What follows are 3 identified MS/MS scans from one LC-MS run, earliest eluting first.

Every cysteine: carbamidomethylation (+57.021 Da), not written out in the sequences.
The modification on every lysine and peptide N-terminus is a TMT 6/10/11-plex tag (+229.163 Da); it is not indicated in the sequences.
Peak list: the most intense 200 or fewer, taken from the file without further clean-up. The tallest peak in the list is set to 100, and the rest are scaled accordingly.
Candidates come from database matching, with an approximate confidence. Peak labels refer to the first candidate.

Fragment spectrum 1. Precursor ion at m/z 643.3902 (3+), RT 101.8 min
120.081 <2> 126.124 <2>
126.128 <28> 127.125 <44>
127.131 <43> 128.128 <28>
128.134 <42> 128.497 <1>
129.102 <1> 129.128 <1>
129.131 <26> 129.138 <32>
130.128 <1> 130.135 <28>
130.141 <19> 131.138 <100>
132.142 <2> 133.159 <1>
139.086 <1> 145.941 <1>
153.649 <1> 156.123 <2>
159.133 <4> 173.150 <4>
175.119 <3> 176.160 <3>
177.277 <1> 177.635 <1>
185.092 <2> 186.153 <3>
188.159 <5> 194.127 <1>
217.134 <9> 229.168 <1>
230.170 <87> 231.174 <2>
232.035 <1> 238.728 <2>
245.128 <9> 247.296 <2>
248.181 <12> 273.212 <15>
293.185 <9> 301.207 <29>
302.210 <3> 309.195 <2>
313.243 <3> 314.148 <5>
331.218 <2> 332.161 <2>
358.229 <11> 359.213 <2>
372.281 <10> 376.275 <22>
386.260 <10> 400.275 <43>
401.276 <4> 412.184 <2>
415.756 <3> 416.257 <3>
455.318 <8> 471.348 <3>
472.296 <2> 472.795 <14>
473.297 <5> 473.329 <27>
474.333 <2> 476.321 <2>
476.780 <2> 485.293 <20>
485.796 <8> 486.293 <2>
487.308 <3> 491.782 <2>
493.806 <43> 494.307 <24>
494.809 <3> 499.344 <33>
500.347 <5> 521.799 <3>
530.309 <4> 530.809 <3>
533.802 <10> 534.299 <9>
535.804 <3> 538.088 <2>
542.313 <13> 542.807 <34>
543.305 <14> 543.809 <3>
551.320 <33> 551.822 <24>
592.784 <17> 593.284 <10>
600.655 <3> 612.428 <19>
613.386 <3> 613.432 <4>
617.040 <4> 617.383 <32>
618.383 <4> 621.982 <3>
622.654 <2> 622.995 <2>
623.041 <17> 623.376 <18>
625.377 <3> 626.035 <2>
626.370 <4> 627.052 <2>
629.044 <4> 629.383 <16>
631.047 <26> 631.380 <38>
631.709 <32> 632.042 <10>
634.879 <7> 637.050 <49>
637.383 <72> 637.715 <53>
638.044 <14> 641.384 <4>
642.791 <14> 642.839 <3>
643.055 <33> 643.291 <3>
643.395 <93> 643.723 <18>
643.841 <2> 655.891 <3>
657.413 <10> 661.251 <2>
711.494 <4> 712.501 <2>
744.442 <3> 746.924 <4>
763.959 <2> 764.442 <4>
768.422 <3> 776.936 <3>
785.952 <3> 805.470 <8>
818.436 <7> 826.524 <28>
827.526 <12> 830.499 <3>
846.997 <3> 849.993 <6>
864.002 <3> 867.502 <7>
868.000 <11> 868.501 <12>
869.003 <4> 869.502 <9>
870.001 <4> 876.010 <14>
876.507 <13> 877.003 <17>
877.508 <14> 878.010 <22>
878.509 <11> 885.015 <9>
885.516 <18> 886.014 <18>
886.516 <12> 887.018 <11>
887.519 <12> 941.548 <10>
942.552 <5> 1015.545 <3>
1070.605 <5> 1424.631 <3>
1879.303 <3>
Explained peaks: 376.28 is y1 +K | 617.38 is y4 +PSG | 309.20 is y4++ | 830.50 is y6 +GR | 415.76 is y6++ | 493.81 is y7++ +R | 551.32 is y8++ +D | 764.44 is y12++ | 301.21 is b1 +A | 400.28 is b2 +V | 499.34 is b3 +V | 612.43 is b4 +I | 711.49 is b5 +V | 826.52 is b6 +D | 941.55 is b7 +D | 655.89 is b10++ +RGR | 485.29 is y7-NH3++ | 542.31 is y8-H2O++ | 542.81 is y8-NH3++ | 805.47 is y13-NH3++ | 273.21 is a1 | 372.28 is a2 | 471.35 is a3 | 637.05 is p-H2O+++ | 637.38 is p-NH3+++ | 643.06 is p+++ | 185.09 is internal PS | 230.17 is whole tag | 126.12 is tag reporter | 126.13 is tag reporter | 127.13 is tag reporter | 127.13 is tag reporter | 128.13 is tag reporter | 128.13 is tag reporter | 129.13 is tag reporter | 129.13 is tag reporter | 129.14 is tag reporter | 130.13 is tag reporter | 130.14 is tag reporter | 130.14 is tag reporter | 131.14 is tag reporter | 132.14 is tag reporter isotope | 231.17 is whole tag isotope | 302.21 is b1 isotope | 401.28 is b2 isotope | 416.26 is y6++ isotope | 485.80 is y7-NH3++ isotope | 486.29 is y7-NH3++ 2nd isotope | 494.31 is y7++ isotope | 494.81 is y7++ 2nd isotope | 500.35 is b3 isotope | 543.31 is y8-NH3++ isotope | 543.81 is y8-NH3++ 2nd isotope | 551.82 is y8++ isotope | 613.43 is b4 isotope | 618.38 is y4 isotope | 637.72 is p-NH3+++ isotope | 638.04 is p-NH3+++ 2nd isotope | 643.40 is p+++ isotope | 712.50 is b5 isotope | 827.53 is b6 isotope | 942.55 is b7 isotope
Sequences that fit:
  AVVIVDDRGRPSGK at M+1	99%
Chemical formula: C78[13C]8H149N23[15N]2O24
Calculated mass: 1926.1416 Da
Intensity explained: 63%
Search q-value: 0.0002
From protein: Non-POU domain-containing octamer-binding protein (NONO, Q15233)

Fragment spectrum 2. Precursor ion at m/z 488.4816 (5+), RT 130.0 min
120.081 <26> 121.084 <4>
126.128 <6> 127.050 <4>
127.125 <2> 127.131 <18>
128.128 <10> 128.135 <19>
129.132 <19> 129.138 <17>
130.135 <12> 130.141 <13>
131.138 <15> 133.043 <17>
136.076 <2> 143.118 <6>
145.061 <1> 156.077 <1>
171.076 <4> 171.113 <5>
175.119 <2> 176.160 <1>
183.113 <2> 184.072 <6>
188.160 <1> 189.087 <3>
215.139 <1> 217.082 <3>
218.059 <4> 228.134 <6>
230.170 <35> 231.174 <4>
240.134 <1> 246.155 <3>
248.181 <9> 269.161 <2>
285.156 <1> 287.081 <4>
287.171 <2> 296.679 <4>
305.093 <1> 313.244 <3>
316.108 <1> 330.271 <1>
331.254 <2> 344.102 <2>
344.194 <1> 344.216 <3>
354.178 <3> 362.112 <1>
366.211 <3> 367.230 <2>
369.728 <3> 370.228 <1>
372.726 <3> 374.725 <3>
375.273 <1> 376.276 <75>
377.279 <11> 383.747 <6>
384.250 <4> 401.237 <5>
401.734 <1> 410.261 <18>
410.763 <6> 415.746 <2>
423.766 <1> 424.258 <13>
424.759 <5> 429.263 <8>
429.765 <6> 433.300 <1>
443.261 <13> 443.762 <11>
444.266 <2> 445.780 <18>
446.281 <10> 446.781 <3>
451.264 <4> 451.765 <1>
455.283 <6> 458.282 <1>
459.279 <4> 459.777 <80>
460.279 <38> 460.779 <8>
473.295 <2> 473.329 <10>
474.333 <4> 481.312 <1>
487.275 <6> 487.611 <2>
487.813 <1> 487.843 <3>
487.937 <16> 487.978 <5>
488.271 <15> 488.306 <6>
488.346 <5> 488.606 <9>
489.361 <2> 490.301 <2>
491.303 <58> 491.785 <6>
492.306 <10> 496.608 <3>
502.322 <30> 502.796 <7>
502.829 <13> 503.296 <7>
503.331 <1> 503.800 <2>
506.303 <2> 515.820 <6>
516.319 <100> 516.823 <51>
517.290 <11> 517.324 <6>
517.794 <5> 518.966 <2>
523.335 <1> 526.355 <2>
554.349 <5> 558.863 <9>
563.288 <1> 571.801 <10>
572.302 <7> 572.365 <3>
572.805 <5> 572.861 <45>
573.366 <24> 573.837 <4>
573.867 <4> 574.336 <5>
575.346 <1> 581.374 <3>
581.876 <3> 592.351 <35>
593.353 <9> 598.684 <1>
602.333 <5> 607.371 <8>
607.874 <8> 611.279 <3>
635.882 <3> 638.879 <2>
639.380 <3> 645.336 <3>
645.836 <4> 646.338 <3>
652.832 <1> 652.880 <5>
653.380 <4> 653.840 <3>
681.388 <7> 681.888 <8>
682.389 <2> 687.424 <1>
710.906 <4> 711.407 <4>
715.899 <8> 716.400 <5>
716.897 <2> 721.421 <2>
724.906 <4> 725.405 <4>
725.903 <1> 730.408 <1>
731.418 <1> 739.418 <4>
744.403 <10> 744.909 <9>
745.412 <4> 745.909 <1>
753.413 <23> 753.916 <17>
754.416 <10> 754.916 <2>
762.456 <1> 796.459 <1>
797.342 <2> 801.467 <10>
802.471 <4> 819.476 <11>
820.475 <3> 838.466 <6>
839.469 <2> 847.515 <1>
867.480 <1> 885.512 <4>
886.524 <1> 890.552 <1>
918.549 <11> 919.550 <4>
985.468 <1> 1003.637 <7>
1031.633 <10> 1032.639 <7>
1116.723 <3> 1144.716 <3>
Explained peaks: 376.28 is y1 +K | 491.30 is y2 +D | 246.16 is y2++ | 592.35 is y3 +T | 296.68 is y3++ | 762.46 is y5 +GL | 819.48 is y6 +G | 367.23 is b1 +H | 523.34 is b2 +R | 374.73 is b4++ +PQ | 847.52 is b5 +V | 424.26 is b5++ | 918.55 is b6 +A | 459.78 is b6++ | 1031.63 is b7 +I | 516.32 is b7++ | 1144.72 is b8 +I | 572.86 is b8++ | 652.88 is b9++ +C | 681.39 is b10++ +G | 724.91 is b11++ +S | 753.41 is b12++ +G | 838.47 is b14++ +LG | 473.30 is y2-H2O | 574.34 is y3-H2O | 687.42 is y4-H2O | 344.22 is y4-H2O++ | 372.73 is y5-H2O++ | 801.47 is y6-H2O | 401.24 is y6-H2O++ | 506.30 is b2-NH3 | 366.21 is b4-NH3++ | 415.75 is b5-NH3++ | 451.26 is b6-NH3++ | 715.90 is b11-H2O++ | 744.40 is b12-H2O++ | 890.55 is a6 | 1003.64 is a7 | 1116.72 is a8 | 127.05 is internal GS-H2O | 143.12 is internal VA-CO | 145.06 is internal GS | 171.11 is internal VA | 189.09 is internal TD-CO | 215.14 is internal LT | 217.08 is internal TD | 218.06 is internal CG | 228.13 is internal QV | 285.16 is internal GLGG | 287.08 is internal CGS-H2O | 305.09 is internal CGS | 362.11 is internal CGSG | 133.04 is imm(C(cam)) | 230.17 is whole tag | 126.13 is tag reporter | 127.13 is tag reporter | 127.13 is tag reporter | 128.13 is tag reporter | 128.14 is tag reporter | 129.13 is tag reporter | 129.14 is tag reporter | 130.14 is tag reporter | 130.14 is tag reporter | 131.14 is tag reporter | 231.17 is whole tag isotope | 377.28 is y1 isotope | 424.76 is b5++ isotope | 451.77 is b6-NH3++ isotope | 460.28 is b6++ isotope | 460.78 is b6++ 2nd isotope | 492.31 is y2 isotope | 516.82 is b7++ isotope | 517.32 is b7++ 2nd isotope | 573.37 is b8++ isotope | 573.87 is b8++ 2nd isotope | 593.35 is y3 isotope | 653.38 is b9++ isotope | 681.89 is b10++ isotope | 682.39 is b10++ 2nd isotope | 716.40 is b11-H2O++ isotope | 716.90 is b11-H2O++ 2nd isotope | 725.41 is b11++ isotope | 725.90 is b11++ 2nd isotope | 744.91 is b12-H2O++ isotope | 745.41 is b12-H2O++ 2nd isotope | 745.91 is b12-H2O++ 3rd isotope | 753.92 is b12++ isotope | 754.42 is b12++ 2nd isotope | 754.92 is b12++ 3rd isotope | 802.47 is y6-H2O isotope | 820.48 is y6 isotope | 919.55 is b6 isotope | 1032.64 is b7 isotope
Sequences that fit:
  HRPQVAIICGSGLGGLTDK at M+1	99%
Chemical formula: C100[13C]8H183N29[15N]2O30S
Calculated mass: 2436.3677 Da
Intensity explained: 67%
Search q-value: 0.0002
From protein: Purine nucleoside phosphorylase (PNP, P00491)

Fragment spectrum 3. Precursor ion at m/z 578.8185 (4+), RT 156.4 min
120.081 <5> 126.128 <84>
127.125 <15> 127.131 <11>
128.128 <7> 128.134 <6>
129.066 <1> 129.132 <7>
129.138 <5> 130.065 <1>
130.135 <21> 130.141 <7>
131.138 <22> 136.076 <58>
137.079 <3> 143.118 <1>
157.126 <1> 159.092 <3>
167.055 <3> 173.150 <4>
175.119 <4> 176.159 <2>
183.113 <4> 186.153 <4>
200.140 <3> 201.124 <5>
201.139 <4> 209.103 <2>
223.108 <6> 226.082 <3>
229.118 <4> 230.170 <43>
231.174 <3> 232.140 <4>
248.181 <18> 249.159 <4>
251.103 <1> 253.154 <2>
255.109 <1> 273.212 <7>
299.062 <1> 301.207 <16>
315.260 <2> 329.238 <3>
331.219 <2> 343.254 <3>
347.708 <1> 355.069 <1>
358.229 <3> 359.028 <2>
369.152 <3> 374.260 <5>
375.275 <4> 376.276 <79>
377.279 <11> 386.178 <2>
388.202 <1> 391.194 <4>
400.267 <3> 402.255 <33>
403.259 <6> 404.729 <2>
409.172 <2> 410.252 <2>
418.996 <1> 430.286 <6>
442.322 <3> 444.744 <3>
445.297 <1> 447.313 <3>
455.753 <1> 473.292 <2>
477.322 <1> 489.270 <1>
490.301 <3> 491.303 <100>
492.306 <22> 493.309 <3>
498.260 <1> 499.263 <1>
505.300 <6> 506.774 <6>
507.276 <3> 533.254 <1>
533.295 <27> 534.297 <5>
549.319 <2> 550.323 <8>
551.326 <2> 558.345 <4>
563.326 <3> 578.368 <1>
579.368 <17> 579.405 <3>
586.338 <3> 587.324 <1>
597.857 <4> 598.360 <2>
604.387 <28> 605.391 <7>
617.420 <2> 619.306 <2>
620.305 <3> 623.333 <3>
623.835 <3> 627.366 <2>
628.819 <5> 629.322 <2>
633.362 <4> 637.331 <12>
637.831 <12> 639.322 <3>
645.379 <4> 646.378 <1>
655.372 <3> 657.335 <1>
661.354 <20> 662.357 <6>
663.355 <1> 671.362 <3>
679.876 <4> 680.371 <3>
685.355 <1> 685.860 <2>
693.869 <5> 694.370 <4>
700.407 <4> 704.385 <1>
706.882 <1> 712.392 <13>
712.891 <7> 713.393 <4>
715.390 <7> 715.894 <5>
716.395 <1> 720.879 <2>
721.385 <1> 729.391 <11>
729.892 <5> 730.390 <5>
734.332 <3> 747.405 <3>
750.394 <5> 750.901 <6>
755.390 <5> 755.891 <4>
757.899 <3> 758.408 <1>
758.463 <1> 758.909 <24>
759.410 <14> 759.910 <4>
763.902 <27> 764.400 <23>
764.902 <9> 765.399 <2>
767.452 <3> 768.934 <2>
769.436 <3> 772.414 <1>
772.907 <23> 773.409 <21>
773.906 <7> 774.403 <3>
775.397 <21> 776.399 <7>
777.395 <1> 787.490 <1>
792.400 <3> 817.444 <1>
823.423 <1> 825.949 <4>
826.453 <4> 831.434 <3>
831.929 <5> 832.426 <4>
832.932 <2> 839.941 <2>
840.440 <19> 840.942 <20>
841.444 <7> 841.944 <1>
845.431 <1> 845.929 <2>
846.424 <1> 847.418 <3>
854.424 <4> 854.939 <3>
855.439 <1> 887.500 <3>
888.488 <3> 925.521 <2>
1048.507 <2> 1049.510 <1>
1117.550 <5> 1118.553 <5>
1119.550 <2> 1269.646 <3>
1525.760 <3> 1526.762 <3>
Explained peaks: 376.28 is y1 +K | 491.30 is y2 +D | 604.39 is y3 +L | 767.45 is y4 +Y | 925.52 is y6 +AS | 597.86 is y8++ +RL | 655.37 is y9++ +D | 712.39 is y10++ +N | 768.93 is y11++ +L | 825.95 is y12++ +N | 301.21 is b1 +A | 402.26 is b2 +T | 533.30 is b3 +M | 661.35 is b4 +Q | 775.40 is b5 +N | 888.49 is b6 +L | 1117.55 is b8 +ND | 637.33 is b9++ +R | 693.87 is b10++ +L | 729.39 is b11++ +A | 772.91 is b12++ +S | 473.29 is y2-H2O | 817.44 is y12-NH3++ | 628.82 is b9-NH3++ | 685.36 is b10-NH3++ | 720.88 is b11-NH3++ | 763.90 is b12-H2O++ | 845.43 is b13-H2O++ | 845.93 is b13-NH3++ | 273.21 is a1 | 374.26 is a2 | 505.30 is a3 | 633.36 is a4 | 747.41 is a5 | 201.12 is internal LD-CO | 223.11 is internal SY-CO | 229.12 is internal LD | 251.10 is internal SY | 386.18 is internal NDR | 499.26 is internal LNDR | 136.08 is imm(Y) | 230.17 is whole tag | 126.13 is tag reporter | 127.13 is tag reporter | 127.13 is tag reporter | 128.13 is tag reporter | 128.13 is tag reporter | 129.13 is tag reporter | 129.14 is tag reporter | 130.14 is tag reporter | 130.14 is tag reporter | 131.14 is tag reporter | 137.08 is imm(Y) isotope | 231.17 is whole tag isotope | 377.28 is y1 isotope | 403.26 is b2 isotope | 492.31 is y2 isotope | 493.31 is y2 2nd isotope | 534.30 is b3 isotope | 598.36 is y8++ isotope | 605.39 is y3 isotope | 629.32 is b9-NH3++ isotope | 637.83 is b9++ isotope | 662.36 is b4 isotope | 663.36 is b4 2nd isotope | 685.86 is b10-NH3++ isotope | 694.37 is b10++ isotope | 712.89 is y10++ isotope | 713.39 is y10++ 2nd isotope | 721.39 is b11-NH3++ isotope | 729.89 is b11++ isotope | 730.39 is b11++ 2nd isotope | 764.40 is b12-H2O++ isotope | 764.90 is b12-H2O++ 2nd isotope | 765.40 is b12-H2O++ 3rd isotope | 769.44 is y11++ isotope | 773.41 is b12++ isotope | 773.91 is b12++ 2nd isotope | 774.40 is b12++ 3rd isotope | 776.40 is b5 isotope | 826.45 is y12++ isotope | 846.42 is b13-NH3++ isotope | 1118.55 is b8 isotope | 1119.55 is b8 2nd isotope
Sequences that fit:
  ATMQNLNDRLASYLDK at M+1	99%
Chemical formula: C94[13C]8H169N25[15N]2O31S
Calculated mass: 2310.2408 Da
Intensity explained: 70%
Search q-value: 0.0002
From protein: Keratin, type I cytoskeletal 17 (KRT17, Q04695)

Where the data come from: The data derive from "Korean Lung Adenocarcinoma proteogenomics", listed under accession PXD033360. Species of origin: Homo sapiens. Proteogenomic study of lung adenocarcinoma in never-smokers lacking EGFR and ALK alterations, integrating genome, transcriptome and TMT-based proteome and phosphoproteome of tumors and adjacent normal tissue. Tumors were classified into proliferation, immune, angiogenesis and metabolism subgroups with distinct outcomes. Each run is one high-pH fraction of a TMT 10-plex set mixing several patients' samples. Sample conditions: material: lung tissue; clinical group: never-smoker lung adenocarcinoma without EGFR or ALK alteration; extract: tryptic peptides, high-pH reversed-phase fraction, global proteome; fraction: 9. Proteins were digested with trypsin. Measured on Q Exactive (HCD).